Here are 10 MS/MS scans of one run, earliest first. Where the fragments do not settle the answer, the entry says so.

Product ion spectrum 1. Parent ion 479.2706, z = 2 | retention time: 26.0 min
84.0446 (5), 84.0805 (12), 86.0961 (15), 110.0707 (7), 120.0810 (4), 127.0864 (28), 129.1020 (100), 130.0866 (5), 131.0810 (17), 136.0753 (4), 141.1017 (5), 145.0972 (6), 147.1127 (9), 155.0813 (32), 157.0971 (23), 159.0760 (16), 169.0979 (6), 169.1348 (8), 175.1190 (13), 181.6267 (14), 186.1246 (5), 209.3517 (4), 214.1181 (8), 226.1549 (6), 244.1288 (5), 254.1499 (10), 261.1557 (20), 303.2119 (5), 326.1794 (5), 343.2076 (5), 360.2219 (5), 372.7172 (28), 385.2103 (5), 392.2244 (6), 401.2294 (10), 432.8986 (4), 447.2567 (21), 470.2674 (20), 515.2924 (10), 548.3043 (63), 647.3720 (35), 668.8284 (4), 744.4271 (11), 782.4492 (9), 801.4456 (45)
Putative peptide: GVGPVTSVNK
Posterior probability: 0.99
Fragment matches: 147.1127: y1 | 261.1557: y2 | 360.2219: y3 | 447.2567: y4 | 548.3043: y5 | 647.3720: y6 | 744.4271: y7 | 372.7172: y7++ | 801.4456: y8 | 401.2294: y8++ | 157.0971: b2 | 214.1181: b3 | 130.0866: y1-NH3 | 244.1288: y2-NH3 | 129.1020: a2 | 186.1246: a3 | 470.2674: precursor-H2O++ | 127.0864: int GP-CO | 155.0813: int GP | 254.1499: int VGP | 385.2103: int PVTS | 84.0805: imm K-NH3

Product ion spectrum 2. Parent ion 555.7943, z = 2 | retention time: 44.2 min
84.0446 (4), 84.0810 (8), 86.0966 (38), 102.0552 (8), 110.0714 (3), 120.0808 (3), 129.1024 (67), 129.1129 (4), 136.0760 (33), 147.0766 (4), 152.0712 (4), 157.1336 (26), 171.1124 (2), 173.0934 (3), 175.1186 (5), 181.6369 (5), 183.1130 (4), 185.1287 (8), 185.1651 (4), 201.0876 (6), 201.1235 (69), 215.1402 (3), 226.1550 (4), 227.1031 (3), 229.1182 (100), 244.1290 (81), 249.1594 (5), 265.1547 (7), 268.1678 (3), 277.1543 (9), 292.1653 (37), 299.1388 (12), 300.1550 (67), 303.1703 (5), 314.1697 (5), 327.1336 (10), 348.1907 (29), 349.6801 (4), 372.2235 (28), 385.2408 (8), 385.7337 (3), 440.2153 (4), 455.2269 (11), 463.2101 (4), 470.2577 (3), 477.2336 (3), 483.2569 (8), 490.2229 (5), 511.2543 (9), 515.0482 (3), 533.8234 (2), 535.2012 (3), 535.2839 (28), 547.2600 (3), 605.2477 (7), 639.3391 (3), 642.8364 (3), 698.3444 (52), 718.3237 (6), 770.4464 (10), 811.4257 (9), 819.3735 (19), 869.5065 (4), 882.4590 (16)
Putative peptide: VEAIYYKPQ
Posterior probability: 0.99
Fragment matches: 147.0766: y1 | 244.1290: y2 | 372.2235: y3 | 535.2839: y4 | 698.3444: y5 | 349.6801: y5++ | 811.4257: y6 | 882.4590: y7 | 229.1182: b2 | 300.1550: b3 | 227.1031: y2-NH3 | 201.1235: a2 | 157.1336: int AI-CO | 173.0934: int EA-CO | 185.1287: int AI | 201.0876: int EA | 226.1550: int KP | 249.1594: int IY-CO | 277.1543: int IY | 292.1653: int YK | 299.1388: int YY-CO | 314.1697: int EAI | 327.1336: int YY | 348.1907: int AIY | 440.2153: int IYY | 455.2269: int YYK | 477.2336: int EAIY | 511.2543: int AIYY | 84.0446: imm E-H2O | 84.0810: imm K-NH3 | 86.0966: imm L/I | 102.0552: imm E | 136.0760: imm Y

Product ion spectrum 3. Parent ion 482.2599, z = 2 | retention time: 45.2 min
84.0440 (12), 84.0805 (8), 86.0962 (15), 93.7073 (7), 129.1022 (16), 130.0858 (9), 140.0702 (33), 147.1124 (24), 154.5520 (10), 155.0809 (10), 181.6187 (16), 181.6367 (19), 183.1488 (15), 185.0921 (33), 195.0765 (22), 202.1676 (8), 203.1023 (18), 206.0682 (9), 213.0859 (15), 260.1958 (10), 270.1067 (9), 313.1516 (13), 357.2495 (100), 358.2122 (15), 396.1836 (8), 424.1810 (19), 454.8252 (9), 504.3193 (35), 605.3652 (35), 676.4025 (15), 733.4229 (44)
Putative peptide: ETGATFPLK
Posterior probability: 0.99
Fragment matches: 147.1124: y1 | 260.1958: y2 | 357.2495: y3 | 504.3193: y4 | 605.3652: y5 | 676.4025: y6 | 733.4229: y7 | 129.1022: y1-H2O | 130.0858: y1-NH3 | 358.2122: y7-H2O++ | 213.0859: b2-H2O | 270.1067: b3-H2O | 203.1023: a2 | 84.0440: imm E-H2O | 84.0805: imm K-NH3 | 86.0962: imm L/I

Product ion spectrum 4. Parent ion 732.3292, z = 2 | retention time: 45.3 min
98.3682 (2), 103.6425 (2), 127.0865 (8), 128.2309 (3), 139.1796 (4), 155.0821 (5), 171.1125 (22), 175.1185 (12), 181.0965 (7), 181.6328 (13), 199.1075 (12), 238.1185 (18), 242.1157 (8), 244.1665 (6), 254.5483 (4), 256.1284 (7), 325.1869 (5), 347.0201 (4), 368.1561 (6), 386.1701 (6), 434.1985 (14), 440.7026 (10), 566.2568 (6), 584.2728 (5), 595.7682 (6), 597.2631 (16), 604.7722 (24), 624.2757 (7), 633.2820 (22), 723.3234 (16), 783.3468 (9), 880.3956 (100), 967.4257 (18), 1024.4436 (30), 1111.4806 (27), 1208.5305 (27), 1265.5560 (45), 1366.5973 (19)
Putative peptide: PTGPSGSPWYGSDR
Posterior probability: 0.99
Fragment matches: 175.1185: y1 | 434.1985: y4 | 597.2631: y5 | 783.3468: y6 | 880.3956: y7 | 440.7026: y7++ | 967.4257: y8 | 1024.4436: y9 | 1111.4806: y10 | 1208.5305: y11 | 604.7722: y11++ | 1265.5560: y12 | 633.2820: y12++ | 1366.5973: y13 | 199.1075: b2 | 256.1284: b3 | 584.2728: b7 | 595.7682: y11-H2O++ | 624.2757: y12-H2O++ | 181.0965: b2-H2O | 238.1185: b3-H2O | 566.2568: b7-H2O | 171.1125: a2 | 723.3234: precursor-H2O++ | 127.0865: int GP-CO | 155.0821: int GP | 242.1157: int GPS

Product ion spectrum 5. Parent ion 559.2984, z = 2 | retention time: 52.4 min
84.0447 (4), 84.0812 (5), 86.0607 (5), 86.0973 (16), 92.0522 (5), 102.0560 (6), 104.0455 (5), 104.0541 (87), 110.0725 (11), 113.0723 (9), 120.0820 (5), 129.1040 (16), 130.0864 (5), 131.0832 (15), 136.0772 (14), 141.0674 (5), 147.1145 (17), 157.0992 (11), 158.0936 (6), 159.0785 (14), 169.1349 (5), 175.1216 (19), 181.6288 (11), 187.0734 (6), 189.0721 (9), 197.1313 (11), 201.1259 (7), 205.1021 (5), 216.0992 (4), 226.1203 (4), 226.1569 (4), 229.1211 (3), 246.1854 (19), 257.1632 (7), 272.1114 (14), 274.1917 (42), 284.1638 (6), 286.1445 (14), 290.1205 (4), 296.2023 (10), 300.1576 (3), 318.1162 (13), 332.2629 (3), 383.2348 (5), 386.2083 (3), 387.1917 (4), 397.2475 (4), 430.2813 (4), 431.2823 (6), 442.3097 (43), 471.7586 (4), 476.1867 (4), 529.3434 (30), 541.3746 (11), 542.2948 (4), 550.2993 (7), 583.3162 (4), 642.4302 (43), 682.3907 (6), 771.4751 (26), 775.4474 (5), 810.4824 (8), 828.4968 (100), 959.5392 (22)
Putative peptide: GTMGELSPVVK
Posterior probability: 0.99
Fragment matches: 147.1145: y1 | 246.1854: y2 | 442.3097: y4 | 529.3434: y5 | 642.4302: y6 | 771.4751: y7 | 828.4968: y8 | 959.5392: y9 | 159.0785: b2 | 290.1205: b3 | 476.1867: b5 | 129.1040: y1-H2O | 130.0864: y1-NH3 | 810.4824: y8-H2O | 471.7586: y9-NH3++ | 141.0674: b2-H2O | 272.1114: b3-H2O | 131.0832: a2 | 550.2993: precursor-H2O++ | 169.1349: int PV-CO | 187.0734: int GE | 189.0721: int MG | 197.1313: int PV | 201.1259: int LS | 284.1638: int SPV | 296.2023: int PVV | 318.1162: int MGE | 383.2348: int SPVV | 387.1917: int GELS | 84.0447: imm E-H2O | 84.0812: imm K-NH3 | 86.0973: imm L/I | 102.0560: imm E | 104.0541: imm M

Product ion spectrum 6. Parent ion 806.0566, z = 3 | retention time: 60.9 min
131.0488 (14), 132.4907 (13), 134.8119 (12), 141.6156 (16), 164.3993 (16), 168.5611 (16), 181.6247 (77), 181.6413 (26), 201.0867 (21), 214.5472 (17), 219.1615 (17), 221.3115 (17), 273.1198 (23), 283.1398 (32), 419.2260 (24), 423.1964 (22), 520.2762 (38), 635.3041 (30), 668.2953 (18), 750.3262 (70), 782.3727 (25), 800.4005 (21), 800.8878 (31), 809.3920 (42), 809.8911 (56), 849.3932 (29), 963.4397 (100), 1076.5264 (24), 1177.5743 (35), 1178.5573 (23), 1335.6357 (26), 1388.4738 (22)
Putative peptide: EAAAANSAIPGQGTTINVDDTSGGAK
Posterior probability: 0.90
Fragment matches: 419.2260: y5 | 520.2762: y6 | 635.3041: y7 | 750.3262: y8 | 849.3932: y9 | 963.4397: y10 | 1076.5264: y11 | 1177.5743: y12 | 1335.6357: y14 | 809.3920: y17++ | 201.0867: b2 | 800.8878: y17-NH3++ | 668.2953: b8-H2O | 782.3727: b9-NH3 | 273.1198: int ANS | 283.1398: int PGQ | 809.8911: y17++ 13C

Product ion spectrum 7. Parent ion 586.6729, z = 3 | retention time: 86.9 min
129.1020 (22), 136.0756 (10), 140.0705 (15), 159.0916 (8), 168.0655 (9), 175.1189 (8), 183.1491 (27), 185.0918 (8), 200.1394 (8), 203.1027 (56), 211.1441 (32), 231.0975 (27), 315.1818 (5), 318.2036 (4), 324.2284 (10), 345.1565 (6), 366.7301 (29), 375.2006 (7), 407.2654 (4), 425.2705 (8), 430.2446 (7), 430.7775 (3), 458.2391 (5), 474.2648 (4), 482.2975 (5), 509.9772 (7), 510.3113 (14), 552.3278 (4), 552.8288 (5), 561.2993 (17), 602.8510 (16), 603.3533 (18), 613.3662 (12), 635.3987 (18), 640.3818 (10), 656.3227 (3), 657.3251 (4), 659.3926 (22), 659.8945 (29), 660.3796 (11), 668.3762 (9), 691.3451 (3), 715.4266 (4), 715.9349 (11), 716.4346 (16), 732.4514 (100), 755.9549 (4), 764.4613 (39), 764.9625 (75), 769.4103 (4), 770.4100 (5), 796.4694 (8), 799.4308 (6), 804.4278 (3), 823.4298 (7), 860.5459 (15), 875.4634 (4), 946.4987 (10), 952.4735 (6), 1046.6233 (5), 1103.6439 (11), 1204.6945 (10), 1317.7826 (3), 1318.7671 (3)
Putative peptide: TEPLLTGWKPPLHIR
Posterior probability: 0.99
Fragment matches: 175.1189: y1 | 635.3987: y5 | 318.2036: y5++ | 732.4514: y6 | 366.7301: y6++ | 860.5459: y7 | 430.7775: y7++ | 1046.6233: y8 | 1103.6439: y9 | 552.3278: y9++ | 1204.6945: y10 | 602.8510: y10++ | 1317.7826: y11 | 659.3926: y11++ | 715.9349: y12++ | 764.4613: y13++ | 509.9772: y13+++ | 231.0975: b2 | 715.4266: y6-NH3 | 755.9549: y13-NH3++ | 203.1027: a2 | 183.1491: int PL-CO | 211.1441: int PL | 315.1818: int WK | 324.2284: int PLL | 345.1565: int TGW | 458.2391: int LTGW | 482.2975: int PLLTG | 668.3762: int PLLTGW | 159.0916: imm W | 552.8288: y9++ 13C | 603.3533: y10++ 13C | 659.8945: y11++ 13C | 716.4346: y12++ 13C

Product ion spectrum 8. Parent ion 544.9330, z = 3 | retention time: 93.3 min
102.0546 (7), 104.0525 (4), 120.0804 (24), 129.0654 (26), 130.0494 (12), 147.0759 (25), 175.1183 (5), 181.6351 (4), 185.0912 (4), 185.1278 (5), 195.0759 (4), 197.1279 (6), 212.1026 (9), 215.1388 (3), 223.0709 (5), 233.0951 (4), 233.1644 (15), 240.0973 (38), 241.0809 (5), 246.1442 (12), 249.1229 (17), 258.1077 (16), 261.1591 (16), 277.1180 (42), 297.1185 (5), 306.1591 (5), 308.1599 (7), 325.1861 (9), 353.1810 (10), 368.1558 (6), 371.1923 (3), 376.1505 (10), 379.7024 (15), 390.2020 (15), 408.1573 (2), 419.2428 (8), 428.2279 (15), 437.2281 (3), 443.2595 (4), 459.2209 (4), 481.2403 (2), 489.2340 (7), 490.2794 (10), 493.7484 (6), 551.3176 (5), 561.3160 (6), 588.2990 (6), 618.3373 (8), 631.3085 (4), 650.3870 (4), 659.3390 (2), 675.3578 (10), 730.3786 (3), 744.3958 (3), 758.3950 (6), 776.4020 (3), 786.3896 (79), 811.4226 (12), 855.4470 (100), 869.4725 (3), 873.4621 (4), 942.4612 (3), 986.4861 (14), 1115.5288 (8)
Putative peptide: no reliable match

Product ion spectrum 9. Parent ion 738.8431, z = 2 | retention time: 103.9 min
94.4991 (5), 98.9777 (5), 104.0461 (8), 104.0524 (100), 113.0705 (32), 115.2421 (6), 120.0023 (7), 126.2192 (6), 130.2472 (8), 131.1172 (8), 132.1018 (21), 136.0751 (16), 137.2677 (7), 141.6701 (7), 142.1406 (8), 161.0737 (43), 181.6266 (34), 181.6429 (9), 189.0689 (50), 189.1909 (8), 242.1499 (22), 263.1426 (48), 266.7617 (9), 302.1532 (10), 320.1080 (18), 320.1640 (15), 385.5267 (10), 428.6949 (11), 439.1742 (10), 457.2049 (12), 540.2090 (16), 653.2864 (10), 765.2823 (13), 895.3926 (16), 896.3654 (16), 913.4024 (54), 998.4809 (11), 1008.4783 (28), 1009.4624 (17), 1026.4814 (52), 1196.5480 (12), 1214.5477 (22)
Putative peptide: LQAGNGEEGGLMGML
Posterior probability: 0.80
Competing matches: QLAGNGEEGGLMGML (confidence 0.05)
Fragment matches (best match): 132.1018: y1 | 263.1426: y2 | 320.1640: y3 | 242.1499: b2 | 913.4024: b10 | 1026.4814: b11 | 1214.5477: b13 | 302.1532: y3-H2O | 653.2864: b7-NH3 | 895.3926: b10-H2O | 1008.4783: b11-H2O | 1009.4624: b11-NH3 | 1196.5480: b13-H2O | 161.0737: int MG-CO | 189.0689: int MG | 320.1080: int MGM | 104.0524: imm M

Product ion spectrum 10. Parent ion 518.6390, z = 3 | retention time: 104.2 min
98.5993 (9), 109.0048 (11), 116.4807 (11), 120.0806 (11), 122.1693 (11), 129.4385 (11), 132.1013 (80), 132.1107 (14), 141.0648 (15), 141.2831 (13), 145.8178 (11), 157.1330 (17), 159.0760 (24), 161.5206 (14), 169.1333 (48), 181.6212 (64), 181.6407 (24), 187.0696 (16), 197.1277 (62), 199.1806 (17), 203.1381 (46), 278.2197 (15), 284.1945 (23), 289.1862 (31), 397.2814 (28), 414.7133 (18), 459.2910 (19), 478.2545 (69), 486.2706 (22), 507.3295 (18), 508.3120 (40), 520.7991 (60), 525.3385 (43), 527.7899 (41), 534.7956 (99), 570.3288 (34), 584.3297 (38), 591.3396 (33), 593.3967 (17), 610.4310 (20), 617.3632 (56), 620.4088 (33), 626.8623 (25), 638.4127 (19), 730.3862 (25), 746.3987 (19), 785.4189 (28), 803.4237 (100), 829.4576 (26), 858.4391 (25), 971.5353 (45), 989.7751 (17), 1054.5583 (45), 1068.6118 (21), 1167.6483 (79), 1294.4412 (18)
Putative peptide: VPPVVEHAPAGLIAAL
Posterior probability: 0.90
Fragment matches: 132.1013: y1 | 203.1381: y2 | 197.1277: b2 | 829.4576: b8 | 1054.5583: b11 | 527.7899: b11++ | 1167.6483: b12 | 584.3297: b12++ | 169.1333: a2 | 284.1945: int GLI

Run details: The sample was taken from Arabidopsis thaliana. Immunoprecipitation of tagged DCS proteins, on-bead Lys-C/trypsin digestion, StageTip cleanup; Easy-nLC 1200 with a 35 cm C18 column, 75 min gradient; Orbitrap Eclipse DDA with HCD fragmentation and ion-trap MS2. Sample details: genotype: DCS2 overexpression (YFP tag); treatment: immunoprecipitation bait DCS2 (YFP tag). The protein sample was treated with trypsin for digestion. The technique used to fragment the peptides was HCD.